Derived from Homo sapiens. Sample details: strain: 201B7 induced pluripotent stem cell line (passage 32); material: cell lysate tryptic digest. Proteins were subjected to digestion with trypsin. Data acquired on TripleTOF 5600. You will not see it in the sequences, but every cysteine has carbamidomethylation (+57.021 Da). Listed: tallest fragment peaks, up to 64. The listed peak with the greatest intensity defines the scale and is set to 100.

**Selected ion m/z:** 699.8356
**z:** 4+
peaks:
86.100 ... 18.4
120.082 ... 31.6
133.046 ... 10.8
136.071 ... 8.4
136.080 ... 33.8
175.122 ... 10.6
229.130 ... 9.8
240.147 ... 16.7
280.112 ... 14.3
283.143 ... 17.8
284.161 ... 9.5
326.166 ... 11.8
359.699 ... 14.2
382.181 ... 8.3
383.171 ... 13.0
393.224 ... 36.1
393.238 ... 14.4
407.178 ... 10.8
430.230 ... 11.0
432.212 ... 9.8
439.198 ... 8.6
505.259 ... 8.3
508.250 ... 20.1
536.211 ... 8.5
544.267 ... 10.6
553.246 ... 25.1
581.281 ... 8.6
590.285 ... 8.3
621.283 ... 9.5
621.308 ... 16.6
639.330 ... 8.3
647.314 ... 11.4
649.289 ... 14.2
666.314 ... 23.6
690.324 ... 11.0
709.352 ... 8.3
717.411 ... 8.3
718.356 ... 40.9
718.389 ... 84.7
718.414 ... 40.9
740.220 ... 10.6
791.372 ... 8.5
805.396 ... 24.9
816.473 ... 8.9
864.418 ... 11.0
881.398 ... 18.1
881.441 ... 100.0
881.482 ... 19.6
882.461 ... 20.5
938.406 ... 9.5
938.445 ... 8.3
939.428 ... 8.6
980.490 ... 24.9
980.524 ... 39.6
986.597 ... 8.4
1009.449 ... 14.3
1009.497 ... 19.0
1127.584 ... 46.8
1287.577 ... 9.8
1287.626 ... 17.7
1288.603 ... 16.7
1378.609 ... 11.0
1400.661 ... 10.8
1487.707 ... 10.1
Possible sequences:
1. YFAGNLASGGAAGATSLCFVYPLDFAR	99%
Mods: only the fixed ones; Molecular formula: C128H186N32O37S; Theoretical neutral mass: 2795.3377 Da; Precursor mass error: -8.7 ppm; Share of listed intensity explained: 49%; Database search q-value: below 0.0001; Measured neutral mass: 2795.313 Da; Order not shown by the fragments: Y1-A3, A7-G9, A11-T15, S16-L17, P22-L23, F25-A26
Fragment ions: {"y(1)": 175.122, "y(3)": 393.224, "y(4)": 508.250, "y(6)": 718.389, "y(6)^2": 359.699, "y(7)": 881.441, "y(8)": 980.524, "y(9)": 1127.584, "y(10)": 1287.626, "y(12)": 1487.707, "b(3)": 382.181, "b(4)": 439.198, "b(5)": 553.246, "b(6)": 666.314, "b(9)": 881.398, "b(10)": 938.445, "y(2)-NH3": 229.130, "y(7)-NH3": 864.418, "b(5)-NH3": 536.211, "b(6)-NH3": 649.289, "a(2)": 283.143, "internal CFV": 407.178, "immonium F": 120.082}